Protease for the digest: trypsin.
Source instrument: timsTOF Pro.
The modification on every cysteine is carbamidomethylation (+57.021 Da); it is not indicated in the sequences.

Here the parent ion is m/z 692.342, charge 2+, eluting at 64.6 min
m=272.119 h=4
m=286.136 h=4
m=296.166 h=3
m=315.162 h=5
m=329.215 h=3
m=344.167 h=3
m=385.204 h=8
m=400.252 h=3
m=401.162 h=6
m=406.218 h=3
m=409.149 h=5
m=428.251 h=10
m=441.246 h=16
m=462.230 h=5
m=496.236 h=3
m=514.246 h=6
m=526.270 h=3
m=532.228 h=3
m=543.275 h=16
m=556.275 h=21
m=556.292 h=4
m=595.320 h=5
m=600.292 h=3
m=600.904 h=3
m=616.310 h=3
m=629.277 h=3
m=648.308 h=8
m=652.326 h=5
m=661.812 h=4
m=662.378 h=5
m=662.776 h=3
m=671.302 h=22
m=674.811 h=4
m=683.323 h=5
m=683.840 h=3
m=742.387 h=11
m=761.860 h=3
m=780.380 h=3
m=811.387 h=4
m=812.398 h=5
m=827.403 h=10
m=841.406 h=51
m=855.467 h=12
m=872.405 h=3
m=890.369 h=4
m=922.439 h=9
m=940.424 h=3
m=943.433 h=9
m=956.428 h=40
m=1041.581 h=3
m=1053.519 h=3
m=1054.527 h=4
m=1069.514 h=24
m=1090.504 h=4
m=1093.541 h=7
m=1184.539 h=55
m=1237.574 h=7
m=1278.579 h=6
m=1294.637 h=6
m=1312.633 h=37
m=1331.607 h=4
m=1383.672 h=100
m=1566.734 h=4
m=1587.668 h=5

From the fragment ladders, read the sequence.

The neutral mass of the precursor (m/z 692.342, 2+) is 1382.669 Da.

y ions: C-terminus first, starting mass water plus a proton (19.018):
y? 441.246: +422.228 = residues left unassigned
y? 556.275: +115.029 = D
y? 671.302: +115.027 = D
y? 841.406: +170.104 = a gap, perhaps A + V, or G + L/I
y? 956.428: +115.022 = D
y? 1069.514: +113.086 = L/I
y? 1184.539: +115.025 = D
y? 1312.633: +128.094 = K
Spacing between the final y ion and MH+: 71.04 = A

b-ion ladder, read starting at the N-terminus, from a single proton (1.007):
b? 315.162: +314.155 = a gap, perhaps K + W, or Q + W
b? 428.251: +113.089 = L/I
b? 543.275: +115.024 = D
b? 600.292: +57.017 = G
b? 943.433: +343.141 = residues left unassigned
b? 1090.504: +147.071 = F
b? 1237.574: +147.070 = F
What is left from the last b ion to MH+ less water: 128.09 = K

Between the cleavages of b 600.292 and y 671.302, by the precursor mass: 113.09 = L/I

For the matched peptide, AKDLDGIDDFFK, the calculated mass is 1382.672 Da. Caveat: nothing in these steps tells L from I.

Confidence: 99%
Assignments: b3 = 315.162, a4 = 400.252, int(DLDG) = 401.162, b4 = 428.251, y3 = 441.246, b5 = 543.275, y4 = 556.275, b6 = 600.292, y11-NH3++ = 648.308, y5 = 671.302, b8-NH3 = 811.387, y7 = 841.406, b9 = 943.433, y8 = 956.428, y9 = 1069.514, b10 = 1090.504, y10 = 1184.539, b11 = 1237.574, y11-H2O = 1294.637, y11 = 1312.633, p = 1383.672